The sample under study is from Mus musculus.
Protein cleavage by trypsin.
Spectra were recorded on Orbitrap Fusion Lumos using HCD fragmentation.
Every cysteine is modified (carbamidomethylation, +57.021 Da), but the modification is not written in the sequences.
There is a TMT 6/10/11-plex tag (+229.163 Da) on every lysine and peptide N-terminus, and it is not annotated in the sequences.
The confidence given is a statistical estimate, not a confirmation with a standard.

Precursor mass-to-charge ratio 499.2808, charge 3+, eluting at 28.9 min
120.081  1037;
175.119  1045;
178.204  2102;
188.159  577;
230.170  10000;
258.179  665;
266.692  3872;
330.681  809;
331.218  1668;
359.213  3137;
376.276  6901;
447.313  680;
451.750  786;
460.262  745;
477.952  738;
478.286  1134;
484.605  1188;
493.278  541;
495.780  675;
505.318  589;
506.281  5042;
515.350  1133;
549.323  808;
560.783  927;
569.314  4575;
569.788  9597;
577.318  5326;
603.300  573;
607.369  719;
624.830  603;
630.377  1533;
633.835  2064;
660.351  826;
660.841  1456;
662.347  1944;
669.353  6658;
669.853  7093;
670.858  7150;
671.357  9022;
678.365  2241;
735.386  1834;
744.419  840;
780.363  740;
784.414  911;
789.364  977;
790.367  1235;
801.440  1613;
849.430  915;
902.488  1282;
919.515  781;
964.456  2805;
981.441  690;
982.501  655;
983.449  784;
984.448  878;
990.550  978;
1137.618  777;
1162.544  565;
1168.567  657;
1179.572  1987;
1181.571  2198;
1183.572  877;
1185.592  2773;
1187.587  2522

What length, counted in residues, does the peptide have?
Peptide length = 9 residues.

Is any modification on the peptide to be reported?
No modifications to list.

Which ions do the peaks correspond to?
376.28 y1+ +K; 266.69 y2++ +R; 919.52 y6+; 460.26 y6++; 990.55 y7+ +A; 495.78 y7++; 1137.62 y8+ +F; 569.31 y8++; 359.21 b1+ +E; 506.28 b2+ +F; 577.32 b3+ +A; 678.37 b4+ +T; 735.39 b5+ +G; 849.43 b6+ +N; 964.46 b7+ +D; 560.78 b8++ +R; 515.35 y2-NH3+; 258.18 y2-NH3++; 630.38 y3-NH3+; 744.42 y4-NH3+; 801.44 y5-NH3+; 902.49 y6-NH3+; 451.75 y6-NH3++; 660.35 b4-H2O+; 331.22 a1+; 478.29 a2+; 549.32 a3+; 493.28 parent-H2O+++; 120.08 immonium F; 230.17 intact tag

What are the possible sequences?
EFATGNDRK (prob. 0.99)

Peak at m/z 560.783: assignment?
For m/z 560.783, the assignment is b8++: the first 8 residues (EFATGNDR), charge 2+.

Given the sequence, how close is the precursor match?
+0.6 ppm, based on a calculated m/z of 499.2805.